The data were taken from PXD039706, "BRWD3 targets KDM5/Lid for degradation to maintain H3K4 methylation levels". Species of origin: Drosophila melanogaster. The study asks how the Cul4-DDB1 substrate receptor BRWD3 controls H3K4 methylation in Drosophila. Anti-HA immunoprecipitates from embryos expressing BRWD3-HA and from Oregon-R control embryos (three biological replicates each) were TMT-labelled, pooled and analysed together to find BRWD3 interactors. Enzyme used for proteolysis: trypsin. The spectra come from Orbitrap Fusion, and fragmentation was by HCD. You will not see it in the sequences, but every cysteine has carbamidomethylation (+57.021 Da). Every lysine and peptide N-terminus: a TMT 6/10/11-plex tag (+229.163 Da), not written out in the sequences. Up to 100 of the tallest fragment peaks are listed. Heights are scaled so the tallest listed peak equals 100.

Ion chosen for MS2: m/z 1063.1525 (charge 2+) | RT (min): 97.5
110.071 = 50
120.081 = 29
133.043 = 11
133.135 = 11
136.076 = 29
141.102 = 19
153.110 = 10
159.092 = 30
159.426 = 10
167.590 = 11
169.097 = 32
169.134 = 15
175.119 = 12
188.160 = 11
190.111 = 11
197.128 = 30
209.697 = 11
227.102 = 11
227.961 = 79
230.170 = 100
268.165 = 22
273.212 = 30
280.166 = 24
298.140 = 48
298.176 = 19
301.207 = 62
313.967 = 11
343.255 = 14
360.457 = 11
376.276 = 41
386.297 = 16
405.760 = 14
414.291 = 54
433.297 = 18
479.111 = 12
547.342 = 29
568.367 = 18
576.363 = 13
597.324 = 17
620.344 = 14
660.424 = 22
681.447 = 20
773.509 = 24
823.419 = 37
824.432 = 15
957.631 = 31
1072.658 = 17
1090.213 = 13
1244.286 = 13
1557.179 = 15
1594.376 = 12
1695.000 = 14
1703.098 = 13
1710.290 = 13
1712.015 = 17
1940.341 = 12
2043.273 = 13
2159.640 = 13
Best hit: ALPGLGTTIDAILINGK (confident)
Formula: C91[13C]8H171N21[15N]2O27
Matched intensity: 40%
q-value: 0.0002
Precursor neutral mass: 2124.290 Da
Stretches of unproven order: P3-G4, G6-I9, A11-I12
Explained peaks: 376.276 = y1, 433.297 = y2, 547.342 = y3, 660.424 = y4, 773.509 = y5, 957.631 = y7, 1072.658 = y8, 1712.015 = y15, 301.207 = b1, 414.291 = b2, 568.367 = b4, 681.447 = b5, 1695.000 = y15-NH3, 273.212 = a1, 386.297 = a2, 268.165 = int LPG, 230.170 = tag ion